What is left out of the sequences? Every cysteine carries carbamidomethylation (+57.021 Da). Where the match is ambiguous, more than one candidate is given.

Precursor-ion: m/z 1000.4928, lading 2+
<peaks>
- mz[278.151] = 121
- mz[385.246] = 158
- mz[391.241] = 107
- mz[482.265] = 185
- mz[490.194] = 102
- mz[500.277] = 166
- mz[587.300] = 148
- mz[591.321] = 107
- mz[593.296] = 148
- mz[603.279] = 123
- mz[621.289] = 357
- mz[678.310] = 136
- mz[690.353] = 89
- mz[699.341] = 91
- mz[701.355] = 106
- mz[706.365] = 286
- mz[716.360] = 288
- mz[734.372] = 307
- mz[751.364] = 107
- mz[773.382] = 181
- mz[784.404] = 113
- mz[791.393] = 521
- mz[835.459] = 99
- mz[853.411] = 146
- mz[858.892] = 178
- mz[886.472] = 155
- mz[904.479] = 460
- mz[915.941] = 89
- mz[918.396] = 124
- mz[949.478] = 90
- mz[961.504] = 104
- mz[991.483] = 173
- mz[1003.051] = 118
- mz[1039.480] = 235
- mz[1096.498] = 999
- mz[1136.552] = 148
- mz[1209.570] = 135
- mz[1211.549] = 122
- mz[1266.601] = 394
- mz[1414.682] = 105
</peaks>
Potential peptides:
#1 GIITDSFGIGADFDAEIMK - firm, 99%
Chemical formula: C89H138N20O30S | Monoisotopic mass: 1998.9608 Da | Explained intensity: 67% | Neutral mass: 1998.971 Da
Peak annotations:
278.151 → y2
385.246 → b4
391.241 → y3
482.265 → b5-H2O
500.277 → b5
587.300 → b6
591.321 → y5
716.360 → b7-H2O
734.372 → b7
773.382 → b8-H2O
791.393 → b8
853.411 → y7
858.892 → y16^2
886.472 → b9-H2O
904.479 → b9
961.504 → b10
991.483 → precursor-H2O^2
1039.480 → y9
1096.498 → y10
1209.570 → y11
1266.601 → y12

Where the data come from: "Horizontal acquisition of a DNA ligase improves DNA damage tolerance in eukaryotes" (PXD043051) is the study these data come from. Sample: Adineta vaga. Recorded for this sample: material: whole animal soluble protein extract. The sample was digested using trypsin. Acquisition instrument: timsTOF Pro.